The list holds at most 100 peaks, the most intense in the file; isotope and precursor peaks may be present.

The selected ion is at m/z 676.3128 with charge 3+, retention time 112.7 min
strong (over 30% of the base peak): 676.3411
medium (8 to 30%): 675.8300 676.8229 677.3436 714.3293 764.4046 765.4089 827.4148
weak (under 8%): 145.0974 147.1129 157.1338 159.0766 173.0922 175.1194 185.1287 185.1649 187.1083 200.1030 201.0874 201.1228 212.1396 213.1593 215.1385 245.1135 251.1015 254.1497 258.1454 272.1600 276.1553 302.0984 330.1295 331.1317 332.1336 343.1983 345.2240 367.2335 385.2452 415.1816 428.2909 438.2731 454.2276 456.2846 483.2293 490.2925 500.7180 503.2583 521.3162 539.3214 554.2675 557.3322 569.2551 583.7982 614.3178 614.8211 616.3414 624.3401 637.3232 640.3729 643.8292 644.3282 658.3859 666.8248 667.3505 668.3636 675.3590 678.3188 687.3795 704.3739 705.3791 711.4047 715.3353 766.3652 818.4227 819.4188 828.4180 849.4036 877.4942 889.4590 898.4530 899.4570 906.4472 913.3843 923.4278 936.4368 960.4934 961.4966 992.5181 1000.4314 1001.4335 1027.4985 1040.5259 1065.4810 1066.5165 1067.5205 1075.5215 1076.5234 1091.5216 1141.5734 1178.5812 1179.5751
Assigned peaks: 147.1129 y1 +K, 276.1553 y2 +E, 490.2925 y4 +TI, 637.3232 y5 +M[+15.9949], 766.3652 y6 +E, 1000.4314 y8 +SM[+15.9949], 500.7180 y8++, 714.3293 b6, 827.4148 b7 +I, 898.4530 b8 +A, 1027.4985 b9 +E, 258.1454 y2-H2O, 849.4036 y7-CH4SO, 936.4368 y8-CH4SO, 1065.4810 y9-CH4SO, 715.3353 b6 iso1, 828.4180 b7 iso1, 899.4570 b8 iso1, 1001.4335 y8 iso1
ID: KPTEEEIAESM[+15.9949]EM[+15.9949]TIEK
Probability correct: 0.99
Chemical formula: C83H139N19O35S2; Mass error: +2.1 ppm; Matched intensity: 15%; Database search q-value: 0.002; Measured neutral mass: 2025.917 Da; Stretches of unproven order: K1-E6, S10-M11, T14-I15

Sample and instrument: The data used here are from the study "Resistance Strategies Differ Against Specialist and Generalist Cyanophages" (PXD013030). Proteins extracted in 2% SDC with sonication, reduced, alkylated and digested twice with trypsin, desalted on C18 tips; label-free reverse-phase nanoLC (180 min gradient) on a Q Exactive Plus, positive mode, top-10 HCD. Recorded for this sample: organism: Synechococcus; treatment: cyanophage infection. Proteolysis: trypsin. Peptides were fragmented with HCD.